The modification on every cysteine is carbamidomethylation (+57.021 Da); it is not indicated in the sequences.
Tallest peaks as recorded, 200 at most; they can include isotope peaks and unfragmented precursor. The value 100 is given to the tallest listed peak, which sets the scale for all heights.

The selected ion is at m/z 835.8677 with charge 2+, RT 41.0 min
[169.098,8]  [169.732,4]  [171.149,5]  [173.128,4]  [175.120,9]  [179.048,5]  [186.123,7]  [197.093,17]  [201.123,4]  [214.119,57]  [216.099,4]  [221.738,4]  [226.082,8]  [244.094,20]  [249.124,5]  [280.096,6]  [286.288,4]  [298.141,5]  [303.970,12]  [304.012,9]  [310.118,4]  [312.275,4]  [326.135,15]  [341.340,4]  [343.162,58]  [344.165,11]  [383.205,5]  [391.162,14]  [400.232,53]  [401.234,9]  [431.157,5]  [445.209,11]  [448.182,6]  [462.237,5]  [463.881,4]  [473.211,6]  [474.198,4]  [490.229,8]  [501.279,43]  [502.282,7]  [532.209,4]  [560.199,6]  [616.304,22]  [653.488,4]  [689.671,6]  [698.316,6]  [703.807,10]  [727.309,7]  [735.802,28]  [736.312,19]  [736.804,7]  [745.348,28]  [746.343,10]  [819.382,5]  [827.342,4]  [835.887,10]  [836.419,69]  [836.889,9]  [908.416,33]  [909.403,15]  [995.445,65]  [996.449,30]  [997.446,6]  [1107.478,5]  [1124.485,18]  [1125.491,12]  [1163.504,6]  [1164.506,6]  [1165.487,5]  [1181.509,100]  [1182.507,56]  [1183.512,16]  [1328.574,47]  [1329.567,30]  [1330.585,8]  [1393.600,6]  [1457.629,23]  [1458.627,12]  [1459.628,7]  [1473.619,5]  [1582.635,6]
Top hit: VNEFGESYEDTPQR [near certain]
PTMs: none; Chemical formula: C71H103N19O28; Precursor mass error: -0.7 ppm; Matched intensity: 71%; Cleavages seen: 11 of 13; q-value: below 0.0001; Protein match: Lipid scramblase CLPTM1L (CLPTM1L, A2VE61); Location: 520-533; Protein's organism: Bos taurus; Measured neutral mass: 1669.721 Da
Explained peaks:
y1 175.120
a2 186.123
b2-NH3 197.093
b2 214.119
internal NE-CO 216.099
internal NE-H2O 226.082
internal NE 244.094
b3-NH3 326.135
b3 343.162
b3+i 344.165
y3-NH3 383.205
internal NEF 391.162
y3 400.232
y3+i 401.234
internal NEFG 448.182
a4 462.237
b4-NH3 473.211
b4 490.229
y4 501.279
y4+i 502.282
y5 616.304
y6 745.348
y7 908.416
y8 995.445
y8+i 996.449
y8+2i 997.446
y9 1124.485
y9+i 1125.491
y10-H2O 1163.504
y10-H2O+i 1164.506
y10 1181.509
y10+i 1182.507
y10+2i 1183.512
y11 1328.574
y11+i 1329.567
y12 1457.629
y12+i 1458.627
y12+2i 1459.628

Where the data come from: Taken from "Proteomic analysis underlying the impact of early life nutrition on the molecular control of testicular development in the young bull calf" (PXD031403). The sample was sourced from Bos taurus. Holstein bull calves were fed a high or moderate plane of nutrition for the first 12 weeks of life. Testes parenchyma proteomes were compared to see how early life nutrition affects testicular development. Conditions of this sample: material: testes parenchyma. Protease: trypsin. Acquired on Q Exactive with HCD.